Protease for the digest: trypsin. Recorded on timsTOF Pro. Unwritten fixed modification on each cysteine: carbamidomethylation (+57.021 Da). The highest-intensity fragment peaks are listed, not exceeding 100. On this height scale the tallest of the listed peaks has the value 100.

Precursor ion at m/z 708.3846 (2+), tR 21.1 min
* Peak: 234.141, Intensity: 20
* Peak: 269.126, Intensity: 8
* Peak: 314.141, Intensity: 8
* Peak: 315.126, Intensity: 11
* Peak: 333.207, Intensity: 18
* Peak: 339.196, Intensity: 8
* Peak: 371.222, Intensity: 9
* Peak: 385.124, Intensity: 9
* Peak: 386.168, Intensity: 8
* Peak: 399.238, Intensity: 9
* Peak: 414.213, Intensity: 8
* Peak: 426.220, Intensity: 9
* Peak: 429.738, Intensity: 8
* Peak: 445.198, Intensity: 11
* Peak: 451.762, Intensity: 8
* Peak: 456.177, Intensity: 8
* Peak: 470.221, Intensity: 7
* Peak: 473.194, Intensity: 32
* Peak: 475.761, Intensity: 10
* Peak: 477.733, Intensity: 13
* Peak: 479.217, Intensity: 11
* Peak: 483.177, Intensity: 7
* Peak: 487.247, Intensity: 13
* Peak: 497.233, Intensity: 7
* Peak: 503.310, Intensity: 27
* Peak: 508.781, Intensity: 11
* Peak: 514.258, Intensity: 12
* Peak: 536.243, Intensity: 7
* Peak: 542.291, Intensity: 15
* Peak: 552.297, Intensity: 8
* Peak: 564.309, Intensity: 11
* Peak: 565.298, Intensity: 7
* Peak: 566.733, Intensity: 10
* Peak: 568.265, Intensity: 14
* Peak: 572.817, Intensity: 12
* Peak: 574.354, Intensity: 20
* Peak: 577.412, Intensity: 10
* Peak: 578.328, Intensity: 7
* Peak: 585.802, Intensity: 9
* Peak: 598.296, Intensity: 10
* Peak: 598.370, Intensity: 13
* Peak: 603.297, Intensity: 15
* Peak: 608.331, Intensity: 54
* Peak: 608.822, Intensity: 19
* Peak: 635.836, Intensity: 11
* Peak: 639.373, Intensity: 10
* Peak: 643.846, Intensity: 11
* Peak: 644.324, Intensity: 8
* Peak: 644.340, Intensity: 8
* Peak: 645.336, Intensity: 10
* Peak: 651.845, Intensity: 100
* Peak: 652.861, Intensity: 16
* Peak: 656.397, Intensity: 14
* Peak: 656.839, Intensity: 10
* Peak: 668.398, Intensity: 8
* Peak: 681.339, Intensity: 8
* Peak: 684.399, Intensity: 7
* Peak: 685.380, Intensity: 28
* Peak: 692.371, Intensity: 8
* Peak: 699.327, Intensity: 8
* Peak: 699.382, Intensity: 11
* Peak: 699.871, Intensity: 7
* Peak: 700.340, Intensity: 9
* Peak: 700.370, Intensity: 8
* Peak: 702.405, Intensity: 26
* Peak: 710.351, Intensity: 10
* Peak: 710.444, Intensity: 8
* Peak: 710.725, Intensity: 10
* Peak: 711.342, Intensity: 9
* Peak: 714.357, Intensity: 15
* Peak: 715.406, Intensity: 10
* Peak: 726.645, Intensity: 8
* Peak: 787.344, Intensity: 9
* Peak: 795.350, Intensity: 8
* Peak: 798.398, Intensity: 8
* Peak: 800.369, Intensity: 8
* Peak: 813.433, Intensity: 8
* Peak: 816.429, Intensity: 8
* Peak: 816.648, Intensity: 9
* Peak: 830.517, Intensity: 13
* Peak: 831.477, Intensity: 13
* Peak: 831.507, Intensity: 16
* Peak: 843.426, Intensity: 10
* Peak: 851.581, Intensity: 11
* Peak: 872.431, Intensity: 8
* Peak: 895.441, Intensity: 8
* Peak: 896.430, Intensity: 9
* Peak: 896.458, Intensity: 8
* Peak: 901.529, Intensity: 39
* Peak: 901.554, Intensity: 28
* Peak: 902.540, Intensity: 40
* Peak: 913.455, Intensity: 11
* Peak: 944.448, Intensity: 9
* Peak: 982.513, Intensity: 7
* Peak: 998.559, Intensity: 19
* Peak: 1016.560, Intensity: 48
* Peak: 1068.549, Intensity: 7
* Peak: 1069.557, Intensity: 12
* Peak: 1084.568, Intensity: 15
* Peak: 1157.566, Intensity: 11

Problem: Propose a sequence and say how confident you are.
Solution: ISAQDAKQAGLVSK
Estimated confidence: 0.99
Other possibilities: none

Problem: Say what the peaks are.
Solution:
mz,ion
651.845,y13++
608.331,y12++
1016.560,y10+
685.380,y7-NH3+
901.554,y9+
503.310,y5+
702.405,y7+
234.141,y2+
574.354,y6+
998.559,y10-H2O+
333.207,y3+
542.291,b11++
714.357,b7+
568.265,b6-H2O+
830.517,y8+
572.817,y11++
564.309,y11-NH3++
699.382,prec-H2O++
913.455,b9+
508.781,y10++
315.126,int AQD
896.458,b9-NH3+
895.441,b9-H2O+
700.370,prec-NH3++ isotope
699.871,prec-NH3++
497.233,b5-H2O+
684.399,y7-H2O+

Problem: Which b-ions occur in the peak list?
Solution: b7, b9 and b11.

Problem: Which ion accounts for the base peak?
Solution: Peak at m/z 651.845, assigned y13++: the last 13 residues (SAQDAKQAGLVSK), charge 2+.

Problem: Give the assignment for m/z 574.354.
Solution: The identity of the m/z 574.354 peak is y6+: the last 6 residues (AGLVSK), charge 1+.